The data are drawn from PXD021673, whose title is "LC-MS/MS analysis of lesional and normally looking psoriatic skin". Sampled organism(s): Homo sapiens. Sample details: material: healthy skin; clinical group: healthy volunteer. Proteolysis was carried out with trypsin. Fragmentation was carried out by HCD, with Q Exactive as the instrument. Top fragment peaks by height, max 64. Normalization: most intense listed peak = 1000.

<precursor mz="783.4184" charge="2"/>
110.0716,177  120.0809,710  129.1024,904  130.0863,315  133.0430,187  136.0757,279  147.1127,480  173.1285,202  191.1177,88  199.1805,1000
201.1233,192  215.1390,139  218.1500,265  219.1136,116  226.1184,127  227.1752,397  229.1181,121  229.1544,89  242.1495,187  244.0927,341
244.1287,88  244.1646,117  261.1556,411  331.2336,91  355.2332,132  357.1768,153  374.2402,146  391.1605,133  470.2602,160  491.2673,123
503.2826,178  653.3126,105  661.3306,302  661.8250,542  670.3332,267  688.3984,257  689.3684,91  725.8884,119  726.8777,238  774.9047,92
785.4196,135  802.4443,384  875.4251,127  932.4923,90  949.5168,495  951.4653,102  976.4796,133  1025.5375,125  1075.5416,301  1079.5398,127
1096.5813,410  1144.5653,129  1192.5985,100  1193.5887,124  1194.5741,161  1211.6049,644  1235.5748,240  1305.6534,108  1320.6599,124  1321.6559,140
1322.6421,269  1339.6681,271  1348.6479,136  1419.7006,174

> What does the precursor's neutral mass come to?
1564.822 Da; that is (m/z − 1.00728) times 2.

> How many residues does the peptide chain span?
The peptide is 13 residues long.

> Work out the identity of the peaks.
147.1127	y1 +K
261.1556	y2 +N
374.2402	y3 +L
503.2826	y4 +E
688.3984	y6 +GK
802.4443	y7 +N
949.5168	y8 +F
1096.5813	y9 +F
1211.6049	y10 +D
1339.6681	y11 +Q
670.3332	y11²⁺
726.8777	y12²⁺ +L
227.1752	b2 +LL
355.2332	b3 +Q
470.2602	b4 +D
1192.5985	b10
129.1024	y1-H2O
130.0863	y1-NH3
244.1287	y2-NH3
785.4196	y7-NH3
1193.5887	y10-H2O
1194.5741	y10-NH3
1321.6559	y11-H2O
1322.6421	y11-NH3
661.3306	y11-H2O²⁺
661.8250	y11-NH3²⁺
199.1805	a2
774.9047	precursor-NH3²⁺
242.1495	internal LQ
244.0927	internal QD
357.1768	internal LQD
391.1605	internal QDF
120.0809	imm F

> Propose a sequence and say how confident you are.
1) LLQDFFNGKELNK (99%)

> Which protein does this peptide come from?
Heat shock-related 70 kDa protein 2 (HSPA2, P54652), residues 352 to 364 (shared; other genes: 2).

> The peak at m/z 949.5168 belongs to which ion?
m/z 949.5168 is assigned as y8, that is, the last 8 residues (FNGKELNK), charge 1+.